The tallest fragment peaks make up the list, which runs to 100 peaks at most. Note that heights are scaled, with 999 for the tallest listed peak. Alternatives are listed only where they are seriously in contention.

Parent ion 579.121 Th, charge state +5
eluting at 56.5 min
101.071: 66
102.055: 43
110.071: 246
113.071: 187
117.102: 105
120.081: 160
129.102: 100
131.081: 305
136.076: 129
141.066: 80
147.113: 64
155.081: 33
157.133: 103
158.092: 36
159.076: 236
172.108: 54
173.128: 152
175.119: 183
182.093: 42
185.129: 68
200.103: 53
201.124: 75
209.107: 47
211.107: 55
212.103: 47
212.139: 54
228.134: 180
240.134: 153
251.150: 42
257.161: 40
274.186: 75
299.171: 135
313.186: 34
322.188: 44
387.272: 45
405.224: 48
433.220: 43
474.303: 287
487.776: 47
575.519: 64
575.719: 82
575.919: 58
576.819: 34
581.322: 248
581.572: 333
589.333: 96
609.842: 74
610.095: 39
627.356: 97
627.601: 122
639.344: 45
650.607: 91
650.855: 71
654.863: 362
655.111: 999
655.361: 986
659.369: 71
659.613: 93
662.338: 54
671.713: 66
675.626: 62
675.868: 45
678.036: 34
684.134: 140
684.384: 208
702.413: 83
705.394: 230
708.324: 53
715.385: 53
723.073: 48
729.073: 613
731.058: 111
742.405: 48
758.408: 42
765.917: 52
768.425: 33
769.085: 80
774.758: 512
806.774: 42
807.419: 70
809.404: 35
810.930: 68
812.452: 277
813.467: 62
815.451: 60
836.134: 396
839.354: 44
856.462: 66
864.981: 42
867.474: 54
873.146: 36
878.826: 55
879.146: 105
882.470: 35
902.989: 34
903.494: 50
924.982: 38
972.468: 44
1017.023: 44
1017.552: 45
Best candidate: GTVQALHATGARVVAVSRTQADLDSLVR (near certain)
PTMs: none | Molecular formula: C122H211N41O40 | Intensity explained: 39% | Bond coverage: 17 of 27 | Protein: L-xylulose reductase (DCXR, Q7Z4W1) | Position in protein: 22-49 | Species: Homo sapiens | Measured neutral mass: 2890.569 Da
Fragment ions: 175.12: y1, 274.19: y2, 387.27: y3, 474.30: y4, 589.33: y5, 702.41: y6, 765.92: y14^2+, 815.45: y15^2+, 864.98: y16^2+, 671.71: y19^3+, 705.39: y20^3+, 729.07: y21^3+, 774.76: y22^3+, 812.45: y23^3+, 836.13: y24^3+, 878.83: y25^3+, 159.08: b2, 768.43: b23^3+, 806.77: b24^3+, 158.09: y1-NH3, 257.16: y2-NH3, 856.46: y16-NH3^2+, 141.07: b2-H2O, 240.13: b3-H2O, 131.08: a2, 575.52: parent-H2O^5+, 575.72: parent-NH3^5+, 299.17: int(VQA), 313.19: int(QAL), 322.19: int(ALH), 101.07: immonium Q, 110.07: immonium H, 575.92: parent-NH3^5+ isotope

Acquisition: The sample originates from Homo sapiens. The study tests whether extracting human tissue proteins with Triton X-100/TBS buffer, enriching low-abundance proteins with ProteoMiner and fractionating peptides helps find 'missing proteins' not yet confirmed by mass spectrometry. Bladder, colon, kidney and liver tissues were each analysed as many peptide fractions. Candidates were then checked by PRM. Sample conditions: material: liver tissue; method: LC-MS/MS, Q Exactive HF. Enzymatic digestion was performed using trypsin. Ion dissociation was performed by HCD.